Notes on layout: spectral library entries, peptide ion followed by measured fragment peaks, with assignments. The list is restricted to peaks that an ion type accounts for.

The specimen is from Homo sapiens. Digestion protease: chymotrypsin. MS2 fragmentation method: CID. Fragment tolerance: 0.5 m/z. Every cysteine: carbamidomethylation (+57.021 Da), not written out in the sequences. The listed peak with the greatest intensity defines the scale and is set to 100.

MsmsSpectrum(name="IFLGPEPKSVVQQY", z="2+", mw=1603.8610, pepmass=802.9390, mz=[261.2, 292.2, 310.2, 374.3, 403.3, 420.2, 431.3, 438.3, 511.3, 537.4, 587.9, 616.5, 639.4, 648.3, 657.2, 658.4, 673.0, 712.6, 746.4, 882.5, 931.5, 948.5, 949.6, 969.5, 1050.6, 1068.6, 1069.6, 1157.5, 1167.7, 1168.7, 1174.6, 1175.6, 1214.6, 1231.6, 1232.7, 1295.7, 1296.7, 1344.7], i=[5.2, 11.8, 10.8, 4.9, 3.9, 10.4, 4.5, 8.1, 3.0, 3.8, 4.0, 7.6, 8.3, 12.0, 30.2, 3.3, 29.8, 100.0, 3.2, 4.5, 3.0, 20.4, 4.3, 3.1, 7.9, 23.5, 6.6, 3.1, 69.1, 21.1, 19.9, 5.5, 3.1, 19.8, 5.3, 61.1, 18.7, 3.3], ion=["b2+", "y2-H2O+", "y2+", "b3+", "a4+", "y3-H2O+", "b4+", "y3+", "b5-NH3+", "y4+", "y10++", "y11++", "b6-H2O+", "b12++", "b6+", "b6+ 13C", "y12++", "b13++", "y13++", "b8+", "y8-NH3+", "y8+", "y8+ 13C", "b9+", "b10-H2O+", "b10+", "b10+ 13C", "y10-NH3+", "b11+", "b11+ 13C", "y10+", "y10+ 13C", "y11-NH3+", "y11+", "y11+ 13C", "b12+", "b12+ 13C", "y12+"])
Posterior probability: 99%

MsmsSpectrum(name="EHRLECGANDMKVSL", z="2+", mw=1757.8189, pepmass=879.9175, mz=[446.3, 536.4, 577.4, 578.4, 591.8, 647.4, 657.4, 665.3, 666.3, 692.4, 721.3, 746.9, 762.0, 771.0, 814.5, 815.5, 825.4, 871.1, 934.5, 935.4, 953.5, 1049.5, 1067.5, 1094.5, 1164.5, 1182.5, 1183.5, 1295.5, 1313.6, 1314.6], i=[5.9, 3.4, 18.8, 2.8, 10.7, 4.1, 13.7, 10.3, 2.2, 2.2, 20.1, 5.4, 92.0, 100.0, 29.1, 48.3, 2.9, 85.6, 2.4, 3.6, 6.7, 3.1, 6.0, 6.4, 11.1, 43.9, 7.9, 9.6, 17.5, 3.4], ion=["y4+", "b4+", "y5+", "y5+ 13C", "b10++", "b5-H2O+", "b11++", "b5+", "b5+ 13C", "y6+", "b12++", "y13++", "b13-H2O++", "b13++", "b14++", "y14++", "b6+", "p-H2O++", "y9+", "b8-H2O+", "b8+", "b9-H2O+", "b9+", "y10+", "b10-H2O+", "b10+", "b10+ 13C", "b11-H2O+", "b11+", "b11+ 13C"])
Posterior probability: 99%